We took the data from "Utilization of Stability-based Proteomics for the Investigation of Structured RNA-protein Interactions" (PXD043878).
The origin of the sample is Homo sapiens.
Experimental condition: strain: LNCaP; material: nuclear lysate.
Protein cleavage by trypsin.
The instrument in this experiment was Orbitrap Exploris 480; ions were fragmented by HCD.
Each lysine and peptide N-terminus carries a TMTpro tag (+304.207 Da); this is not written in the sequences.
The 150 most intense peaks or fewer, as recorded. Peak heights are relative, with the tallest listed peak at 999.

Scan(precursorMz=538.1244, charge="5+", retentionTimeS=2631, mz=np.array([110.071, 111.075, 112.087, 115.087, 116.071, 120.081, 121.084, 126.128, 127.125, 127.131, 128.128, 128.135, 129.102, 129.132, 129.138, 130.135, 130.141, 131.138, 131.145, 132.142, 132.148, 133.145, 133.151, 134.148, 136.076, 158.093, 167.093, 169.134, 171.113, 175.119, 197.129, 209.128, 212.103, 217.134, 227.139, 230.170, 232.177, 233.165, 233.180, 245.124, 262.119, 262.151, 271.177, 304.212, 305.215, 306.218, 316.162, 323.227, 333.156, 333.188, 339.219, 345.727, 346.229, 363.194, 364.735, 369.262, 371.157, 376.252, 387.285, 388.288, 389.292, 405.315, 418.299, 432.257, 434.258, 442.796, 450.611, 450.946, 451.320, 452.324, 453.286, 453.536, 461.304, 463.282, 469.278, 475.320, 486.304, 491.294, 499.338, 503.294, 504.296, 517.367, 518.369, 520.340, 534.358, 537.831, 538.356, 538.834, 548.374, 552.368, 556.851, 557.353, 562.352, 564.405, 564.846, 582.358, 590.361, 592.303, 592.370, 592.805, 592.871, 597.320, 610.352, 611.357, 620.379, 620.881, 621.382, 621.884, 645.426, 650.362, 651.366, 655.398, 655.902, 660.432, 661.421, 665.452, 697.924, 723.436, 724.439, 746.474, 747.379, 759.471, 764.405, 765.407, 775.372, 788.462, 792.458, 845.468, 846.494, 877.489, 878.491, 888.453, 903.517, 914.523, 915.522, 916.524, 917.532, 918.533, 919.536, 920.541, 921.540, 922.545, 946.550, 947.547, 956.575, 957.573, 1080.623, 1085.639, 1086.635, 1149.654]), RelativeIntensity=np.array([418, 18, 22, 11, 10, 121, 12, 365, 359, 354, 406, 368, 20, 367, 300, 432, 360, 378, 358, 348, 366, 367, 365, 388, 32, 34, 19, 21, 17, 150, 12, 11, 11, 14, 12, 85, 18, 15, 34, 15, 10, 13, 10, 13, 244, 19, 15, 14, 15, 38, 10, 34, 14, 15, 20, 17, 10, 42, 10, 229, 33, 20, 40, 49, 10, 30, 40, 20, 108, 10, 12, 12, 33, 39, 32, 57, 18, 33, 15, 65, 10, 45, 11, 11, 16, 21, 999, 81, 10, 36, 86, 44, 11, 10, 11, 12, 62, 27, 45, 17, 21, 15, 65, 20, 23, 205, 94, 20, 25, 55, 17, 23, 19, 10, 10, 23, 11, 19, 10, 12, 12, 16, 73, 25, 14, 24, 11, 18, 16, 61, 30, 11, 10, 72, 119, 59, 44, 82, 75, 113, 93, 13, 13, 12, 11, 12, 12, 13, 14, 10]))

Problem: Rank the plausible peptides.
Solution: KFLDAGHKLNFAVASR (confidence 0.99)

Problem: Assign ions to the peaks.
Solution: [(110.071, "immonium H"), (111.075, "immonium H M+1"), (112.087, "immonium R-NH3"), (120.081, "immonium F"), (121.084, "immonium F M+1"), (126.128, "reporter"), (127.125, "reporter"), (127.131, "reporter"), (128.128, "reporter"), (128.135, "reporter"), (129.132, "reporter"), (129.138, "reporter"), (130.135, "reporter"), (130.141, "reporter"), (131.138, "reporter"), (131.145, "reporter"), (132.142, "reporter"), (132.148, "reporter"), (133.145, "reporter"), (133.151, "reporter"), (134.148, "reporter"), (158.093, "y1-NH3"), (175.119, "y1"), (245.124, "y2-NH3"), (262.151, "y2"), (305.215, "cleaved tag"), (306.218, "cleaved tag M+1"), (316.162, "y3-NH3"), (333.156, "internal NFA"), (333.188, "y3"), (369.262, "b1 2+"), (432.257, "y4"), (442.796, "b2 2+"), (499.338, "b3 2+"), (503.294, "y5"), (504.296, "y5 M+1"), (556.851, "b4 2+"), (557.353, "b4 2+ M+1"), (592.370, "b5 2+"), (592.871, "b5 2+ M+1"), (620.881, "b6 2+"), (621.382, "b6 2+ M+1"), (621.884, "b6 2+ M+2"), (650.362, "y6"), (651.366, "y6 M+1"), (655.398, "y9 2+"), (655.902, "y9 2+ M+1"), (660.432, "internal KLN"), (747.379, "y7-NH3"), (764.405, "y7"), (765.407, "y7 M+1"), (845.468, "y13 2+"), (877.489, "y8"), (878.491, "y8 M+1")]

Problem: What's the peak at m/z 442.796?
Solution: The peak at m/z 442.796 is b2 2+: the first 2 residues (KF), charge 2+.

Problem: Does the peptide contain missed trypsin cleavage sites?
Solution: 2 missed, following K1 and K8.

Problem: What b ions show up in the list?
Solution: b1, b2, b3, b4, b5 and b6.

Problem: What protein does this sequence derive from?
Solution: Protein disulfide-isomerase A3 (PDIA3, P30101), residues 289 to 304.